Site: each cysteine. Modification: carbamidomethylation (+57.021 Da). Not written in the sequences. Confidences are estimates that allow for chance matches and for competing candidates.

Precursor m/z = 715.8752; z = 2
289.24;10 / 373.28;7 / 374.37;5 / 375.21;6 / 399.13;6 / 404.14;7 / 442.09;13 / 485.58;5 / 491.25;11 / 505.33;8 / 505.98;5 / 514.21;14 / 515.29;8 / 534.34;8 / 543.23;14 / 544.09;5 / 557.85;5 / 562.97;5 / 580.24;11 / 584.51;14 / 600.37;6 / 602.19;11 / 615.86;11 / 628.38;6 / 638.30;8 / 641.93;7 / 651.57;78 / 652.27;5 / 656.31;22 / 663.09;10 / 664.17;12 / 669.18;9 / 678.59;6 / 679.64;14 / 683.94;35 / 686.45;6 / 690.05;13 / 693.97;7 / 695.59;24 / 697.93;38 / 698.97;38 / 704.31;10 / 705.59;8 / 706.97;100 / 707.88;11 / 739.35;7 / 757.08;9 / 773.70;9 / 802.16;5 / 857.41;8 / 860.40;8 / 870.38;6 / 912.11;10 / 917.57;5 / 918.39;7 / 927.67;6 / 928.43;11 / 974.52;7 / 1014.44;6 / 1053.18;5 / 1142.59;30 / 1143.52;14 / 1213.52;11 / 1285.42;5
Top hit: ELRDAATGNVDAAK (confidence 99%)
PTMs: none; Molecular formula: C58H99N19O23; Explained intensity: 41%; Backbone bonds with an ion: 8 of 13; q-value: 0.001; Neutral mass: 1429.736 Da
Peak annotations: [(706.97, "precursor-H2O 2+"), (651.57, "y13 2+"), (1142.59, "b11"), (656.31, "b6"), (514.21, "b4"), (1143.52, "b11 iso1"), (928.43, "b9"), (1213.52, "b12"), (289.24, "y3"), (638.30, "b6-H2O"), (739.35, "b7-H2O"), (404.14, "y4"), (1014.44, "y11-H2O"), (399.13, "b3"), (628.38, "a6"), (600.37, "y6-NH3"), (917.57, "y10")]

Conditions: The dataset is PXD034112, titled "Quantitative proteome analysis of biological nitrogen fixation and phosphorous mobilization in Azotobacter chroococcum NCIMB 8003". The sample: organism: Azotobacter chroococcum; strain: NCIMB 8003; material: cells. The peptides result from digestion with trypsin. Instrument and fragmentation method: Orbitrap Fusion, CID. Fragments were measured at unit resolution, so match them within 0.5 m/z.